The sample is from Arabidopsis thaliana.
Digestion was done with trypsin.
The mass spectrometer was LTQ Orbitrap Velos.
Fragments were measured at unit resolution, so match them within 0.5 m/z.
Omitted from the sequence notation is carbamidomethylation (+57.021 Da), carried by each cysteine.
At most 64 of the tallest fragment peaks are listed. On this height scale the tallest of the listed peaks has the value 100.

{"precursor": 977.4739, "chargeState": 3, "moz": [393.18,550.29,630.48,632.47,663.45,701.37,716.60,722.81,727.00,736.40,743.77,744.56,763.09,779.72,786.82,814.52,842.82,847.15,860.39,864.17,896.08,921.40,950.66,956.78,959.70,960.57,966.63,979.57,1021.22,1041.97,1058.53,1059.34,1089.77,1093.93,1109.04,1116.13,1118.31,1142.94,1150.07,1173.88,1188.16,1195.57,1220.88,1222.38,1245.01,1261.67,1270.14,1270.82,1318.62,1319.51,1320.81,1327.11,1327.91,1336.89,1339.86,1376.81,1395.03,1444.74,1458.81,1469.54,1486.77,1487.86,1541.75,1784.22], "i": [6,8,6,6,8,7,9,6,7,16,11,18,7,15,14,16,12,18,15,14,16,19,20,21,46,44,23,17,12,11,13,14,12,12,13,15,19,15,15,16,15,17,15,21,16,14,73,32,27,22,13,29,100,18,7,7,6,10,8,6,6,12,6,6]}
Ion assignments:
632.47,y6
860.39,y8
959.70,y9
722.81,y13 2+
950.66,y17 2+
1058.53,y19 2+
814.52,y21 3+
1270.14,y22 2+
847.15,y22 3+
393.18,b3
630.48,b10 2+
1487.86,b12
744.56,b12 2+
1093.93,b18 2+
1150.07,b19 2+
1469.54,b12-H2O
921.40,b15-NH3 2+ or b15-H2O 2+
Peptide call: NYS(fo)PYYNTIDDLKDQIVDLTVGNNK, 0.25; else (fo)-NYSPYYNTIDDLKDQIVDLTVGNNK, 0.10
These differ only in where the modification sits.
Observed mass: 2929.400 Da